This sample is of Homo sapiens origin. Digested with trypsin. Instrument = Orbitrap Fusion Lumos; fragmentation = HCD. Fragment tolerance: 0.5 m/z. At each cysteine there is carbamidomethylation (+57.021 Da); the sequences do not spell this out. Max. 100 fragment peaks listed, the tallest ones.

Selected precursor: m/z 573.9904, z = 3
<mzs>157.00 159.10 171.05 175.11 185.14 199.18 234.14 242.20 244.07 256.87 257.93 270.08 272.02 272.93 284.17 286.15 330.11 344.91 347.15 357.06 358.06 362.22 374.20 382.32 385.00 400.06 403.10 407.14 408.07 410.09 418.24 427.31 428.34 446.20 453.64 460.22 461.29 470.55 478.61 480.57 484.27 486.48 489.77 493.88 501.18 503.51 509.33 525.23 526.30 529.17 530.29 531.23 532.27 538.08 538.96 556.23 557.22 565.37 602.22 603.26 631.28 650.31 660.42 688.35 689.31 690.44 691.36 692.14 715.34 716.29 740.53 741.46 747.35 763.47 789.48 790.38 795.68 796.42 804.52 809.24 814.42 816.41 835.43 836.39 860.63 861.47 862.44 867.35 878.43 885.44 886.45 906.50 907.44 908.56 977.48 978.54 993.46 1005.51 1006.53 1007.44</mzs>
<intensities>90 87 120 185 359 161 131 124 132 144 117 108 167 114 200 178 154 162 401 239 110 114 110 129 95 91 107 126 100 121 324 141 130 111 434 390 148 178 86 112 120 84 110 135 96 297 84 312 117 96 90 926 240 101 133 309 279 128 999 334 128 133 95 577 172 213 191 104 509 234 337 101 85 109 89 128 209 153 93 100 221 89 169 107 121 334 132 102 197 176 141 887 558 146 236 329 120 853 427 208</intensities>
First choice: [Formyl]-RVIQYFAVIAAIGDR
How sure: likely
Measured neutral mass: 1718.949 Da
Assignments:
175.11: y1
347.15: y3
460.22: y4
531.23: y5
602.22: y6
715.34: y7
814.42: y8
885.44: y9
185.14: b1
284.17: b2
199.18: b3^2
525.23: b4
688.35: b5
835.43: b6
418.24: b6^2
906.50: b7
453.64: b7^2
1005.51: b8
503.51: b8^2
330.11: y3-NH3
461.29: y4+i
526.30: b4+i
532.27: y5+i
603.26: y6+i
689.31: b5+i
716.29: y7+i
836.39: b6+i
907.44: b7+i
1006.53: b8+i